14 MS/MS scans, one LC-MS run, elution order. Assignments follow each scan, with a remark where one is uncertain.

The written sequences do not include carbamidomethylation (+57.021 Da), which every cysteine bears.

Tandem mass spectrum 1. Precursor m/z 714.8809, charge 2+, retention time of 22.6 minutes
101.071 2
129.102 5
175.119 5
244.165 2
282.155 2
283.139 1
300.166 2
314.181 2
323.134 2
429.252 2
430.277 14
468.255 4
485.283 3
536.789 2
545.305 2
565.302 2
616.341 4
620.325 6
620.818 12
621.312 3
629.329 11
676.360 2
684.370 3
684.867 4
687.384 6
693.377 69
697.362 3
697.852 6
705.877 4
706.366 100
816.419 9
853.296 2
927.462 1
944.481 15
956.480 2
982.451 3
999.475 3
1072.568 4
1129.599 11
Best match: [Carbamyl]-KQGKQEAADAALR - favoured, 65%; alternatively K[Carbamyl]QGKQEAADAALR - outside chance, 25%
From protein: Double-stranded RNA-specific adenosine deaminase (ADAR, P55265)
Residues: 778-790
Precursor neutral mass: 1427.747 Da
Annotation (best match): Imm-Q at 101.07; y1 at 175.12; b2-H2O at 282.16; b2-NH3 at 283.14; b2 at 300.17; int(QGK) at 314.18; y4 at 430.28; b4-NH3 at 468.26; b4 at 485.28; y10^2 at 536.79; y5 at 545.31; y11^2 at 565.30; y6 at 616.34; y12-H2O^2 at 620.33; y12-NH3^2 at 620.82; y12^2 at 629.33; y7 at 687.38; prec-H2O^2 at 705.88; prec-NH3^2 at 706.37; y8 at 816.42; y9-NH3 at 927.46; y9 at 944.48; b9-NH3 at 982.45; b9 at 999.48; y10 at 1072.57; y11 at 1129.60

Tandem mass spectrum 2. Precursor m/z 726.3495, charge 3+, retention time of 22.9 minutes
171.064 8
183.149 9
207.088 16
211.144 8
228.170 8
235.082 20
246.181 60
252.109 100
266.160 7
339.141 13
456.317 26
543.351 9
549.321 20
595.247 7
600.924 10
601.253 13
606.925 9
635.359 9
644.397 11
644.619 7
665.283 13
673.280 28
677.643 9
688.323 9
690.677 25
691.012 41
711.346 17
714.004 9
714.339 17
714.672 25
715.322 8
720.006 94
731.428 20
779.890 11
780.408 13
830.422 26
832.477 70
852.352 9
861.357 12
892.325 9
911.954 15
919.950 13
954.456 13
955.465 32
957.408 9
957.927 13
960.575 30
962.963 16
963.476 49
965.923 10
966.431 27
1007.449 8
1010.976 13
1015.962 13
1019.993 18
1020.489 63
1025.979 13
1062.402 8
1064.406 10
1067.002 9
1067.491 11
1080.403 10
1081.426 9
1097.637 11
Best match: no peptide assigned
Precursor neutral mass: 2176.027 Da

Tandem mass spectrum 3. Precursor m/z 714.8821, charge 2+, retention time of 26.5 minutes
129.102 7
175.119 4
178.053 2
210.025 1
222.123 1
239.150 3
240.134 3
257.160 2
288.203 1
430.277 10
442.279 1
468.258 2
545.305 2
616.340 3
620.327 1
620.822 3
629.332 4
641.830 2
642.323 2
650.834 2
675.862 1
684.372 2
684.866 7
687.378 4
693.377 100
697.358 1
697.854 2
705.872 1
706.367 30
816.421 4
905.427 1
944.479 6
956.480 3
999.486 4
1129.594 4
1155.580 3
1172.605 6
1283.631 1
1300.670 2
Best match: KQGK[Carbamyl]QEAADAALR - probable, 85%
Mass error: +1.1 ppm
Explained intensity: 40%
Backbone bonds with an ion: 10 of 12
From protein: Double-stranded RNA-specific adenosine deaminase (ADAR, P55265)
Residues: 778-790
Precursor neutral mass: 1427.750 Da
Annotation: y1 at 175.12; b2-H2O at 239.15; b2-NH3 at 240.13; b2 at 257.16; y2 at 288.20; y4 at 430.28; b4-NH3 at 468.26; y5 at 545.31; y6 at 616.34; y12-H2O^2 at 641.83; y12-NH3^2 at 642.32; y12^2 at 650.83; y7 at 687.38; prec-H2O^2 at 705.87; prec-NH3^2 at 706.37; y8 at 816.42; y9 at 944.48; b9 at 999.49; y11-NH3 at 1155.58; y11 at 1172.61; y12-NH3 at 1283.63; y12 at 1300.67

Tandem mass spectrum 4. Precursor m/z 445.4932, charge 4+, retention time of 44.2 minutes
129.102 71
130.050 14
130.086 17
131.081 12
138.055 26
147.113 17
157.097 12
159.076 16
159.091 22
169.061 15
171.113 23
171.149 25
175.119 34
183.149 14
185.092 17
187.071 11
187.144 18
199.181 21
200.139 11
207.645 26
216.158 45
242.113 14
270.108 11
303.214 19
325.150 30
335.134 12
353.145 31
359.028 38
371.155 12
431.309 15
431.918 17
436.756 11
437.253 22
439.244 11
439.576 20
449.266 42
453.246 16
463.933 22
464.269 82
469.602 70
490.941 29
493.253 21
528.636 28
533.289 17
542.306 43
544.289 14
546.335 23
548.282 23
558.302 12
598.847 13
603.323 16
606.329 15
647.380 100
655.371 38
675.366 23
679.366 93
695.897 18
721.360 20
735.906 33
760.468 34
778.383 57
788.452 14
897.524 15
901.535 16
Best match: Q[Deamidated]GTTPPIWHLTDKKR - secure, 98%
Mass error: -2.1 ppm
Explained intensity: 37%
Backbone bonds with an ion: 12 of 14
From protein: Double-stranded RNA-specific adenosine deaminase (ADAR, P55265)
Residues: 346-360
Precursor neutral mass: 1777.944 Da
Annotation: a2 at 159.08; Imm-W at 159.09; b2-H2O at 169.06; y1 at 175.12; b2 at 187.07; y3-NH3^2 at 207.65; y3^2 at 216.16; b3-H2O at 270.11; y2 at 303.21; b4-H2O at 371.16; y3 at 431.31; y10^3 at 431.92; y7^2 at 449.27; y11^3 at 464.27; y8^2 at 542.31; y4 at 546.34; y9^2 at 598.85; y5 at 647.38; y11^2 at 695.90; y6 at 760.47; y7 at 897.52

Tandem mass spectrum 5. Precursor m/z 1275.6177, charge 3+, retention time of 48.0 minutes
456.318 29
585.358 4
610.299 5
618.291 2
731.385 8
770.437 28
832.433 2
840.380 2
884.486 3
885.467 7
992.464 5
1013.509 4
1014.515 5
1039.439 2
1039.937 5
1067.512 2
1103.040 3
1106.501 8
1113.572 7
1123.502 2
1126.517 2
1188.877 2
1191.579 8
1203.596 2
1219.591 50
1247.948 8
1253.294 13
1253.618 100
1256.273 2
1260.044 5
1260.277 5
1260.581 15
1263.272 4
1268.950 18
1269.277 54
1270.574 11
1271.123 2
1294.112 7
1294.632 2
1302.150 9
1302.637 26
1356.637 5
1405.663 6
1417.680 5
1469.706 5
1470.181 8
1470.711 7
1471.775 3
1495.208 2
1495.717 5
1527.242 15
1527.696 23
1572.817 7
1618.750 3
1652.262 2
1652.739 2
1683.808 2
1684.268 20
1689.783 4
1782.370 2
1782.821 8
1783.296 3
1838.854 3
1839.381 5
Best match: RNAEFLTCNIPTSNASNNM[Oxidation]VTTEKVEN[Deamidated]GQEPVIK with an M+2 precursor - probable, 90%
Explained intensity: 67%
Backbone bonds with an ion: 18 of 33
From protein: Double-stranded RNA-specific adenosine deaminase (ADAR, P55265)
Residues: 385-418
Precursor neutral mass: 3823.831 Da (M+2 peak)
Annotation: y4 at 456.32; y5 at 585.36; b10^2 at 610.30; b5 at 618.29; b6 at 731.39; y7 at 770.44; b7 at 832.43; y8 at 885.47; b8 at 992.46; y9 at 1014.52; y19^2 at 1067.51; y20^2 at 1103.04; b9 at 1106.50; y10 at 1113.57; y22^2 at 1203.60; b10 at 1219.59; prec-CH4SO^3 at 1253.62; prec-H2O^3 at 1268.95; prec-NH3^3 at 1269.28; y24-NH3^2 at 1294.11; y24^2 at 1302.64; b12 at 1417.68; b26^2 at 1469.71; y13 at 1471.78; y14 at 1572.82; b14 at 1618.75; b30^2 at 1684.27; b15 at 1689.78; b33^2 at 1838.85

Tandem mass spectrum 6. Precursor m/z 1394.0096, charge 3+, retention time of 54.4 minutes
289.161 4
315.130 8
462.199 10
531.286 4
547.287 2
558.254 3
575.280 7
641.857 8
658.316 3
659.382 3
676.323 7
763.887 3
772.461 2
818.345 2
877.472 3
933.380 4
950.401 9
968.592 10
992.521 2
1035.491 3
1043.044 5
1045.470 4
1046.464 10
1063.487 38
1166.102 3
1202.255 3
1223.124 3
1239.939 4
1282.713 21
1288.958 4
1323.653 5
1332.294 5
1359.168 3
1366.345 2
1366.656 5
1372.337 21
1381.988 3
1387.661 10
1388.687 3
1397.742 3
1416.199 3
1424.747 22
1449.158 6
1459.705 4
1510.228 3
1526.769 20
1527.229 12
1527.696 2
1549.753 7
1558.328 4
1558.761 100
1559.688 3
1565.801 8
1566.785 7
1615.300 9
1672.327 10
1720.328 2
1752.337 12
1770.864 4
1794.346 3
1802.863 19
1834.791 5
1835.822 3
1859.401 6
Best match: NAEFLTCNIPTSNASNNM[Oxidation]VTTEKVEN[Deamidated]GQEPVIKLENR with an M+1 precursor - probable, 90%
Explained intensity: 83%
Backbone bonds with an ion: 25 of 36
From protein: Double-stranded RNA-specific adenosine deaminase (ADAR, P55265)
Residues: 386-422
Precursor neutral mass: 4179.007 Da (M+1 peak)
Annotation: y2 at 289.16; b3 at 315.13; b4 at 462.20; y4 at 531.29; a5 at 547.29; b5-NH3 at 558.25; b5 at 575.28; y11^2 at 641.86; b6-H2O at 658.32; y5 at 659.38; b6 at 676.32; y13^2 at 763.89; y6 at 772.46; b7-H2O at 818.35; y15^2 at 877.47; b8-NH3 at 933.38; b8 at 950.40; y8 at 968.59; y17^2 at 992.52; a9 at 1035.49; y18^2 at 1043.04; b9-H2O at 1045.47; b9-NH3 at 1046.46; b9 at 1063.49; y20^2 at 1166.10; y21^2 at 1223.12; y11 at 1282.71; y34^3 at 1288.96; y23^2 at 1323.65; y24^2 at 1359.17; prec-CH4SO^3 at 1372.34; prec-H2O^3 at 1387.66; y12 at 1397.74; y25^2 at 1416.20; b26^2 at 1449.16; y26^2 at 1459.71; y27^2 at 1510.23; y13 at 1526.77; y28-H2O^2 at 1549.75; y28^2 at 1558.76; y29^2 at 1615.30; y30^2 at 1672.33; y31-CH4SO^2 at 1720.33; y31^2 at 1752.34; y32-CH4SO^2 at 1770.86; y32-NH3^2 at 1794.35; y32^2 at 1802.86; y33^2 at 1859.40

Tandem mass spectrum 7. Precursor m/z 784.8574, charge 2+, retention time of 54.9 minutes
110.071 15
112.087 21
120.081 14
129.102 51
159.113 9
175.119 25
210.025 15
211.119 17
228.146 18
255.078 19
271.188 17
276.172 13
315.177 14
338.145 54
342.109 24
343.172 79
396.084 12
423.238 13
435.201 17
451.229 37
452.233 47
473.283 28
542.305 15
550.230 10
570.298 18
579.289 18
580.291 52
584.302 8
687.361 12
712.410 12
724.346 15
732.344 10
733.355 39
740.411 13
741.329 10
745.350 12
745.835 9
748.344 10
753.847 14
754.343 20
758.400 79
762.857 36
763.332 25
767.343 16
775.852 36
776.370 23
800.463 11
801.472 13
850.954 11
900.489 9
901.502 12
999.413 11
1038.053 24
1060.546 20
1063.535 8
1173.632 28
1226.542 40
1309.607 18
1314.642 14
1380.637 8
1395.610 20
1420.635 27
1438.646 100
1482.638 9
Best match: ARDINAVLIDMER plus an iron(III) ion in place of three protons (+52.911 Da), site not determined - probable, 90%
From protein: Double-stranded RNA-specific adenosine deaminase (ADAR, P55265)
Residues: 327-339
Precursor neutral mass: 1567.700 Da
Annotation: Imm-R-NH3 at 112.09; y1 at 175.12; b2-NH3 at 211.12; b2 at 228.15; a3 at 315.18; b3 at 343.17; y3 at 435.20; a5 at 542.31; b5 at 570.30; a7 at 712.41; b7 at 740.41; prec-H2O^2 at 775.85; y8 at 999.41; y10 at 1226.54

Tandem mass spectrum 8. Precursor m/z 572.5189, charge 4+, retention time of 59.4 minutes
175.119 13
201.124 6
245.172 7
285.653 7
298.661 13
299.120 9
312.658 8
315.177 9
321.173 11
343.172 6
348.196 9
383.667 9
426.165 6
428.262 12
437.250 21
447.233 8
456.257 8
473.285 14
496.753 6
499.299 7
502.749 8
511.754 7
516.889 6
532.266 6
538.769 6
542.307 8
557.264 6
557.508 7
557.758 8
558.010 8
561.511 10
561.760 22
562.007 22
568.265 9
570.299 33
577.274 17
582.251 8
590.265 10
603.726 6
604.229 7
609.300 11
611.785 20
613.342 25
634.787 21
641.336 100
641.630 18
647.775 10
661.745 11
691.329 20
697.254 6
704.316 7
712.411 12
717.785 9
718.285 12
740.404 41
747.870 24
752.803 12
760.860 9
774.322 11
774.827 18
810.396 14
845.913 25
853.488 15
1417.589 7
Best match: ARDINAVLIDMERQGDVYR plus an iron(III) ion in place of three protons (+52.911 Da), site not determined - probable, 90%
From protein: Double-stranded RNA-specific adenosine deaminase (ADAR, P55265)
Residues: 327-345
Precursor neutral mass: 2286.046 Da
Annotation: y1 at 175.12; b5^2 at 285.65; b6-NH3^2 at 312.66; a3 at 315.18; b6^2 at 321.17; b3 at 343.17; a4 at 428.26; y3 at 437.25; y7^2 at 447.23; b4 at 456.26; y8-H2O^2 at 502.75; y8^2 at 511.75; a5 at 542.31; prec-NH3^4 at 568.27; b5 at 570.30; y9^2 at 577.27; y5 at 609.30; a6 at 613.34; b6 at 641.34; a7 at 712.41; y11^2 at 717.79; y11^2 iso1 at 718.29; b7 at 740.40; y12^2 at 774.32; y12^2 iso1 at 774.83; b8 at 853.49

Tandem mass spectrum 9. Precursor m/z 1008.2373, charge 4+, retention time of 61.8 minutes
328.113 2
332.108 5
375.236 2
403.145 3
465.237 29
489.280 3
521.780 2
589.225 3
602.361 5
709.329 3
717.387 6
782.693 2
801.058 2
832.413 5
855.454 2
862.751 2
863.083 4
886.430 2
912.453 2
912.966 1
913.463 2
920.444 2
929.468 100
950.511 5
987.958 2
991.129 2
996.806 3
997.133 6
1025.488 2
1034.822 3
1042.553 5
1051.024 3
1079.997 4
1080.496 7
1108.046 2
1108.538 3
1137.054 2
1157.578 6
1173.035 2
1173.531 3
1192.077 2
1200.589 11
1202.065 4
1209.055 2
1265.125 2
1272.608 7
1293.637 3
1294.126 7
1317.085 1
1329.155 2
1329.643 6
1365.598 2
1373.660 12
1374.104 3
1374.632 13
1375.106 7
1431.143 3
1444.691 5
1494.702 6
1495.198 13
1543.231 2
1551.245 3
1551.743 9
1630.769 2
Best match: LKPPVHYN[Deamidated]GPSKAGYVDFENGQWATDDIPDDLNSIR - favoured, 80%
Precursor neutral mass: 4028.920 Da
Annotation: int(PDD) at 328.11; int(TDD) at 332.11; y3 at 375.24; int(ATDD) at 403.15; y8^2 at 465.24; y4 at 489.28; y9^2 at 521.78; y5 at 602.36; int(PPVHYN[Deamidated]) at 709.33; y6 at 717.39; y7 at 832.41; b16^2 at 855.45; b23^3 at 862.75; b23^3 iso1 at 863.08; b24^3 at 886.43; b17^2 at 912.97; b17^2 iso1 at 913.46; y8 at 929.47; b8 at 950.51; b27^3 at 996.81; b27^3 iso1 at 997.13; y9 at 1042.55; b19^2 at 1051.02; b20^2 at 1108.05; b20^2 iso1 at 1108.54; y10 at 1157.58; b22-NH3^2 at 1192.08; b22^2 at 1200.59; y11 at 1272.61; b23^2 at 1293.64; b24^2 at 1329.16; y12 at 1373.66; y13 at 1444.69; b27^2 at 1494.70; b27^2 iso1 at 1495.20; b28^2 at 1551.25; b28^2 iso1 at 1551.74; y14 at 1630.77

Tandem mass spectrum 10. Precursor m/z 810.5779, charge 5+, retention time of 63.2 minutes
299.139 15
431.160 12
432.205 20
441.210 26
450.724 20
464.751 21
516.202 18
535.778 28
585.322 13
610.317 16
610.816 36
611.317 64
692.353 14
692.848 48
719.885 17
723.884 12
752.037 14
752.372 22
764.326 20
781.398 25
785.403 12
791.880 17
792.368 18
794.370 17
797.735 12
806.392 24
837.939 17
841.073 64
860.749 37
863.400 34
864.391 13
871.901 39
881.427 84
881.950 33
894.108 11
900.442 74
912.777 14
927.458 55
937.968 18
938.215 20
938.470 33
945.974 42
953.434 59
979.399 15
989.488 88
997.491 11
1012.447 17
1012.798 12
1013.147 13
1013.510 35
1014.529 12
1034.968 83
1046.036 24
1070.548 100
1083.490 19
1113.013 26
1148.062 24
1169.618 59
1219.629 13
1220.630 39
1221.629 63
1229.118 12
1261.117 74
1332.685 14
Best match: ALHGEATNSMASDNQPEGM[Oxidation]ISESLDNLESMMPNKVRK with an M+1 precursor - probable, 90%
Explained intensity: 39%
Backbone bonds with an ion: 13 of 36
From protein: Double-stranded RNA-specific adenosine deaminase (ADAR, P55265)
Residues: 679-715
Precursor neutral mass: 4047.853 Da (M+1 peak)
Annotation: int(PEGM[Oxidation]) at 431.16; b9-H2O^2 at 432.21; b9^2 at 441.21; y10^2 at 610.32; y10^2 iso1 at 610.82; y12^2 at 723.88; b15^2 at 764.33; y13^2 at 781.40; b8 at 794.37; y14^2 at 837.94; y22^3 at 841.07; b9-H2O at 863.40; b9-NH3 at 864.39; b9 at 881.43; y16^2 at 945.97; b19^2 at 979.40; y17^2 at 989.49; b10 at 1012.45; y27^3 at 1012.80; y18^2 at 1046.04; b11 at 1083.49; y20^2 at 1148.06; y10 at 1219.63; y10 iso1 at 1220.63; y22^2 at 1261.12

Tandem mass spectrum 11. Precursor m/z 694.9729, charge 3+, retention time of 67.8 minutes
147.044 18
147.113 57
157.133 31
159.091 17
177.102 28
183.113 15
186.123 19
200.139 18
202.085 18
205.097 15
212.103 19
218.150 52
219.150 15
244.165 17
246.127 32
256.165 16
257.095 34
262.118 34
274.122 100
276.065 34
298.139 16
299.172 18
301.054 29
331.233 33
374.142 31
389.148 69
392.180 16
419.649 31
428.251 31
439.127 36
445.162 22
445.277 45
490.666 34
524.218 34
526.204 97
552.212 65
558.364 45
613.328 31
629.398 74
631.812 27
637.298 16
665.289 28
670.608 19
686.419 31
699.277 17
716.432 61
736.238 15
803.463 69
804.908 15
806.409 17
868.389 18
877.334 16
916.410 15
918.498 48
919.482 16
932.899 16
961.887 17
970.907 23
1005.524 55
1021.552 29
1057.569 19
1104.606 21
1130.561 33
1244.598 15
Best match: not identified
Precursor neutral mass: 2081.897 Da

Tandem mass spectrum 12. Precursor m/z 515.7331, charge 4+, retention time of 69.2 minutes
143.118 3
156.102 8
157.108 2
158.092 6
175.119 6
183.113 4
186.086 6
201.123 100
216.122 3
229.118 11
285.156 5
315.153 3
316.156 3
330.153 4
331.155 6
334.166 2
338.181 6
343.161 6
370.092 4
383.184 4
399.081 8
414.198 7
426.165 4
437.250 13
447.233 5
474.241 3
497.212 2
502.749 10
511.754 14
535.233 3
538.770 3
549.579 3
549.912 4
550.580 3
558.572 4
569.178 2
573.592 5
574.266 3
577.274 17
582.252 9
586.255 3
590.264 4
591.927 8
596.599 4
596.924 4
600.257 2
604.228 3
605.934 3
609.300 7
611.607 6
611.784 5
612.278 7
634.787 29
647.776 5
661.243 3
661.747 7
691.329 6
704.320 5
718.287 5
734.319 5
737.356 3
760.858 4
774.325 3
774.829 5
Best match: no confident match
Precursor neutral mass: 2058.903 Da

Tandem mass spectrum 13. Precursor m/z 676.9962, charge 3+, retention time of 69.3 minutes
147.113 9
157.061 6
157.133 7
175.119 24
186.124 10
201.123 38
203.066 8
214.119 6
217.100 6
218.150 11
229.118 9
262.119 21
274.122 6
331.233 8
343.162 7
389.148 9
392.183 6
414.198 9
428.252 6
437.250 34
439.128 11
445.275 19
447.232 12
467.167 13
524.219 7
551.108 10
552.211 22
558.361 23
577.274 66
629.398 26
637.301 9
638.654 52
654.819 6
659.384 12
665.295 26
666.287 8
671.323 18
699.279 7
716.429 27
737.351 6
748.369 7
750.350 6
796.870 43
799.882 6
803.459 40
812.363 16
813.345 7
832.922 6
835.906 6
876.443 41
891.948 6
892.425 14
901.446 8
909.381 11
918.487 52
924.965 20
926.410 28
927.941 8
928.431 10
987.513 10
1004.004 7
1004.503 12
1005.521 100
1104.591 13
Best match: DINAVLIDMERQGDVYR, carrying a sodium ion in place of a proton (+21.982 Da) at an undetermined site - probable, 90%
From protein: Double-stranded RNA-specific adenosine deaminase (ADAR, P55265)
Residues: 329-345
Precursor neutral mass: 2027.967 Da
Annotation: y1 at 175.12; a2 at 201.12; b2 at 229.12; b3 at 343.16; b4 at 414.20; y3 at 437.25; y7^2 at 447.23; y9^2 at 577.27; y16^3 at 638.65; prec-NH3^3 at 671.32; y6 at 737.35; y12-NH3^2 at 750.35; b14^2 at 796.87; y13-NH3^2 at 799.88; b8 at 876.44; y15-NH3^2 at 892.43; b16^2 at 927.94

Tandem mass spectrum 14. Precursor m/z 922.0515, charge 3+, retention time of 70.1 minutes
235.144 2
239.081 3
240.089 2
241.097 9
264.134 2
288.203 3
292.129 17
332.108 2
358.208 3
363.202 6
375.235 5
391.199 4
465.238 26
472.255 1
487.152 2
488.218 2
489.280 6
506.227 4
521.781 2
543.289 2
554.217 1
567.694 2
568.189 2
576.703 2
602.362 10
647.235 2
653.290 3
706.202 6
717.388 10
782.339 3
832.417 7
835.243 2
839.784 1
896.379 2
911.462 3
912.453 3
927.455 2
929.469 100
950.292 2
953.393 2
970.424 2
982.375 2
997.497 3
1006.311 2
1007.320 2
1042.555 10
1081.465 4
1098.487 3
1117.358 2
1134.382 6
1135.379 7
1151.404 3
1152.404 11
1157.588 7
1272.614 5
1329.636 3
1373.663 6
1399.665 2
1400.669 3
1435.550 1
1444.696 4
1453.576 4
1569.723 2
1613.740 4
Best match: AGYVDFENGQWATDDIPDDLNSIR with an iron(III) ion in place of three protons (+52.911 Da) (unlocalised) - probable, 90%
From protein: Double-stranded RNA-specific adenosine deaminase (ADAR, P55265)
Residues: 444-467
Precursor neutral mass: 2763.133 Da
Annotation: a3 at 264.13; y2 at 288.20; b3 at 292.13; int(TDD) at 332.11; y3-NH3 at 358.21; a4 at 363.20; y3 at 375.24; b4 at 391.20; y8^2 at 465.24; y4-NH3 at 472.26; b5-H2O at 488.22; y4 at 489.28; b5 at 506.23; y9^2 at 521.78; y5 at 602.36; b6 at 653.29; y6 at 717.39; y7 at 832.42; b7 at 835.24; y8-H2O at 911.46; y8-NH3 at 912.45; y8 at 929.47; b9 at 1006.31; y9 at 1042.56; b10-NH3 at 1117.36; b10 at 1134.38; b10 iso1 at 1135.38; y10 at 1157.59; y11 at 1272.61; y12 at 1373.66; y13 at 1444.70; y14-NH3 at 1613.74

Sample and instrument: Sample source (organism): Homo sapiens. Sample details: strain: HEK-293T; material: cells. Digestion of the proteins employed trypsin. Instrument used: Q Exactive. Fragmentation used: HCD.